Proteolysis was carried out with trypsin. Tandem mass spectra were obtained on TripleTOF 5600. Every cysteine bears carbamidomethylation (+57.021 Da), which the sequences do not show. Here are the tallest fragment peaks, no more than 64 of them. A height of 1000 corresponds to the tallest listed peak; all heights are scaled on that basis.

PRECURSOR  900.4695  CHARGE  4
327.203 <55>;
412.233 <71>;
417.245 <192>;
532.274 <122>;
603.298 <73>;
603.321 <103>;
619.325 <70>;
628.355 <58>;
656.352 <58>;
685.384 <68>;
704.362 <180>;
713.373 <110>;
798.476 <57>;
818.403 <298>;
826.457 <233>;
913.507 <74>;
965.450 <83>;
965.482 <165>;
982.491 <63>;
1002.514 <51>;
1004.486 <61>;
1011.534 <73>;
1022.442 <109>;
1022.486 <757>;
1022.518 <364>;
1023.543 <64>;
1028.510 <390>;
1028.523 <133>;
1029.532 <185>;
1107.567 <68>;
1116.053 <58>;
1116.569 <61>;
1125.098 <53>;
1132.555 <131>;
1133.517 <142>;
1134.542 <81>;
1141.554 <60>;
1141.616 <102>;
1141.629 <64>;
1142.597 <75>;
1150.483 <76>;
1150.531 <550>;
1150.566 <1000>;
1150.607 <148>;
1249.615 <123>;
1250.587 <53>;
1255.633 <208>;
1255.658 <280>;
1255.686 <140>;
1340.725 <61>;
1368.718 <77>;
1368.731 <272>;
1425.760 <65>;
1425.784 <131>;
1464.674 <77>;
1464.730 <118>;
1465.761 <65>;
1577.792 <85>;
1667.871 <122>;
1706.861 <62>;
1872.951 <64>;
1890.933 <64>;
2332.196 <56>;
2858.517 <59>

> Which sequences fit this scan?
- TGPRPFGISDLNLGGGQGPSIINTVQGFNTADLER (99%)

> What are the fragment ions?
| m/z | ion |
|---|---|
| 412.23 | b4 |
| 417.25 | y3 |
| 532.27 | y4 |
| 603.32 | y5 |
| 619.33 | b12-H2O^2 |
| 628.36 | a6 |
| 656.35 | b6 |
| 685.38 | a7 |
| 704.36 | y6 |
| 713.37 | b7 |
| 818.40 | y7 |
| 826.46 | b8 |
| 913.51 | b9 |
| 965.48 | y8 |
| 1002.51 | b21-H2O^2 |
| 1004.49 | y9-H2O |
| 1011.53 | b21^2 |
| 1022.49 | y9 |
| 1028.51 | b10 |
| 1116.05 | y22^2 |
| 1116.57 | b23-NH3^2 |
| 1125.10 | b23^2 |
| 1132.56 | y10-H2O |
| 1133.52 | y10-NH3 |
| 1141.62 | b11 |
| 1150.57 | y10 |
| 1249.62 | y11 |
| 1255.63 | b12 |
| 1368.73 | b13 |
| 1425.76 | b14 |
| 1464.73 | y13 |
| 1465.76 | b15-NH3 |
| 1577.79 | y14 |
| 1667.87 | b17 |
| 1706.86 | b18-H2O |
| 1890.93 | b20-H2O |
| 2332.20 | b24-H2O |